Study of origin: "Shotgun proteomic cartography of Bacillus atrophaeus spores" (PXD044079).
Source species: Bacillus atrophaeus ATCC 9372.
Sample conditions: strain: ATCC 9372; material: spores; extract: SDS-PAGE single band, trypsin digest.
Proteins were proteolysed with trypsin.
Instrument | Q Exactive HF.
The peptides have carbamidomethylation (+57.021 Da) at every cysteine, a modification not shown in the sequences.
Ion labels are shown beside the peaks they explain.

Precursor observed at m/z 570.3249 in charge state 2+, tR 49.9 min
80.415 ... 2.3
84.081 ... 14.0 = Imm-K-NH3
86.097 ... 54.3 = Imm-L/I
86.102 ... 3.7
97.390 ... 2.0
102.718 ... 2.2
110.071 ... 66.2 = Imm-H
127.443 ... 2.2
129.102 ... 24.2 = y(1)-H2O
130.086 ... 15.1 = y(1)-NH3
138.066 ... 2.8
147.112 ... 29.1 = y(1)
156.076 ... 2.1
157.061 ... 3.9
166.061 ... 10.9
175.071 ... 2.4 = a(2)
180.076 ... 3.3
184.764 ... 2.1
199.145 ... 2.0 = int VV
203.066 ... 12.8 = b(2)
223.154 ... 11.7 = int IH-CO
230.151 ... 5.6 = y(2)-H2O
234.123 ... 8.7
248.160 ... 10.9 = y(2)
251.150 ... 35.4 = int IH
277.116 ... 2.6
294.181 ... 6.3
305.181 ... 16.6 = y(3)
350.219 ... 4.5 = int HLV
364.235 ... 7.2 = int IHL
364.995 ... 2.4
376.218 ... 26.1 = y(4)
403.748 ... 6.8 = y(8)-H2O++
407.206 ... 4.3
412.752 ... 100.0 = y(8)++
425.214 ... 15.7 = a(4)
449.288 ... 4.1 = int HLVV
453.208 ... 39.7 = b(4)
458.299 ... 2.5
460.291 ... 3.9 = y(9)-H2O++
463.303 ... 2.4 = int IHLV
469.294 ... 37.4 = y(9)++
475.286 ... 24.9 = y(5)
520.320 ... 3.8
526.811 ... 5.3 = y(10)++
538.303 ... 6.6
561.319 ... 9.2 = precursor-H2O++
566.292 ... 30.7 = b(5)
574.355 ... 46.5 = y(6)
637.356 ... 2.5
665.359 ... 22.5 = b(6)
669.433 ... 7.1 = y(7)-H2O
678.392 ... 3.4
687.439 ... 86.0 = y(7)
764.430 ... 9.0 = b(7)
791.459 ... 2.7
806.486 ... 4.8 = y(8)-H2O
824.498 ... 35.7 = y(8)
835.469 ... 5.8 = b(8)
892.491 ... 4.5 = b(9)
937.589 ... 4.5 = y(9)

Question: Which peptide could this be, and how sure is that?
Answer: SDIHLVVAGTK
Estimated probability: 99%

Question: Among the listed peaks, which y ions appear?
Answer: y1, y2, y3, y4, y5, y6, y7, y8, y9 and y10.

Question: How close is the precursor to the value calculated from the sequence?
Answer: m/z (calc) = 570.3246; error = +0.5 ppm.

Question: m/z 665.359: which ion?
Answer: The m/z 665.359 peak is b(6), meaning the first 6 residues (SDIHLV), charge 1+.